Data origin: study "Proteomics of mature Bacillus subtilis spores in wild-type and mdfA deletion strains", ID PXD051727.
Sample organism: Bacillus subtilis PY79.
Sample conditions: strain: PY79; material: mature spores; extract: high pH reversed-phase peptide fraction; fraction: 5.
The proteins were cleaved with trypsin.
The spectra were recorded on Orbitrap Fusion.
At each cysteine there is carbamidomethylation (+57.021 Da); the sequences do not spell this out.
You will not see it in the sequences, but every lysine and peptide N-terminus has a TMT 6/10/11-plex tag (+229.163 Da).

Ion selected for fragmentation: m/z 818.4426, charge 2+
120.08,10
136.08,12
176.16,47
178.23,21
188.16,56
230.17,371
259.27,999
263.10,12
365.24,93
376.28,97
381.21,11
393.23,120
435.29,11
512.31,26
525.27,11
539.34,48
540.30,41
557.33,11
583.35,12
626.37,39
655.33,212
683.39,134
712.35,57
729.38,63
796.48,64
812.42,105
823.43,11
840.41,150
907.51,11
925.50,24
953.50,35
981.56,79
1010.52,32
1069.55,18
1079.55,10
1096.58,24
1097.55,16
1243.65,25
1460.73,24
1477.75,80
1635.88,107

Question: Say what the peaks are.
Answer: 120.08 (imm(F)); 136.08 (imm(Y)); 230.17 (tag ion); 263.10 (int FD); 365.24 (a1); 376.28 (y1); 393.23 (b1); 512.31 (a2); 539.34 (y2); 540.30 (b2); 626.37 (y3); 655.33 (b3); 683.39 (y4); 712.35 (b4); 796.48 (y5); 812.42 (a5); 840.41 (b5); 907.51 (y6-NH3); 925.50 (a6); 953.50 (b6); 981.56 (y7); 1010.52 (b7); 1069.55 (a8); 1079.55 (b8-H2O); 1096.58 (y8); 1097.55 (b8); 1243.65 (y9); 1635.88 (parent)

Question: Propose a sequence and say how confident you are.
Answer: YFDGQIGSYK
Chance of being right: 0.99

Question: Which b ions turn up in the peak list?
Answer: b1, b2, b3, b4, b5, b6, b7 and b8.

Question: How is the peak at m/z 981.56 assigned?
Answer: m/z 981.56 is due to y7, that is, the last 7 residues (GQIGSYK), charge 1+.